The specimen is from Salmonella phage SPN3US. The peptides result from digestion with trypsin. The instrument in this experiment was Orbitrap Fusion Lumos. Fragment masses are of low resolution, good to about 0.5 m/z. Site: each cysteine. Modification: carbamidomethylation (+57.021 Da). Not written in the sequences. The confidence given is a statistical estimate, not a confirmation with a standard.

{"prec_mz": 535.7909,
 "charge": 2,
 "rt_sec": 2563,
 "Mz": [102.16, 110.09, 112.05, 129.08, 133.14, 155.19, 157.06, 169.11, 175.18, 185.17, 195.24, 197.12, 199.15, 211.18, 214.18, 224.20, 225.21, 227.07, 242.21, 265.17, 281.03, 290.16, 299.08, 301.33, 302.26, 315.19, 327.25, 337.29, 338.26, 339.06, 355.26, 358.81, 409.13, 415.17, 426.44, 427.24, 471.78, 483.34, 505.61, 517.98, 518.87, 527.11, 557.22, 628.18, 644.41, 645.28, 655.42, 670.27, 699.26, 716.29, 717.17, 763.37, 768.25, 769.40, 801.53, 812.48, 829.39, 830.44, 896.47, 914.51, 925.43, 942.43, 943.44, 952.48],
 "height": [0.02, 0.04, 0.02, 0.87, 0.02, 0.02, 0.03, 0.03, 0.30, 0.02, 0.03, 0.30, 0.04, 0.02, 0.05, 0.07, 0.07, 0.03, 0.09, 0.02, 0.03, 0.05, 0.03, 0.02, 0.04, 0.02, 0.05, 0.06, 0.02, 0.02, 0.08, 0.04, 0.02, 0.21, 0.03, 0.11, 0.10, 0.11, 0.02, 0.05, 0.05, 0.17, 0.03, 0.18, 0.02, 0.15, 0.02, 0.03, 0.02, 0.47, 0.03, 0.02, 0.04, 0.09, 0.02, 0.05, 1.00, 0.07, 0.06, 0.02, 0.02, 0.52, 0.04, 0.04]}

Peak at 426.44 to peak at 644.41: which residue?
Measured gap 217.97 versus residue mass 218.07: a match to tryptophan (W) with dioxidation.

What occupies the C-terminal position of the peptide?
Arginine [R].

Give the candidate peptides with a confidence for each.
- KLLAW[Dioxidation]HDR (confidence 90%)

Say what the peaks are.
110.09 H immonium | 157.06 y1-H2O+ | 175.18 y1+ | 214.18 a2+ | 224.20 b2-H2O+ | 225.21 b2-NH3+ | 242.21 b2+ | 290.16 y2+ | 327.25 a3+ | 337.29 b3-H2O+ | 355.26 b3+ | 358.81 y5++ | 415.17 y6++ | 426.44 b4+ | 427.24 y3+ | 471.78 y7++ | 527.11 p-H2O++ | 628.18 y4-NH3+ | 644.41 b5+ | 645.28 y4+ | 699.26 y5-NH3+ | 716.29 y5+ | 717.17 y5+ iso1 | 763.37 b6-H2O+ | 829.39 y6+ | 830.44 y6+ iso1 | 896.47 b7+ | 925.43 y7-NH3+ | 942.43 y7+ | 943.44 y7+ iso1

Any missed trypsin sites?
1 missed, following K1.

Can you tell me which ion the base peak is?
The ion at m/z 829.39 is y6+, corresponding to the last 6 residues (LAWHDR), charge 1+.

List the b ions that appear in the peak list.
b2, b3, b4, b5 and b7.

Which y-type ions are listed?
y1, y2, y3, y4, y5, y6 and y7.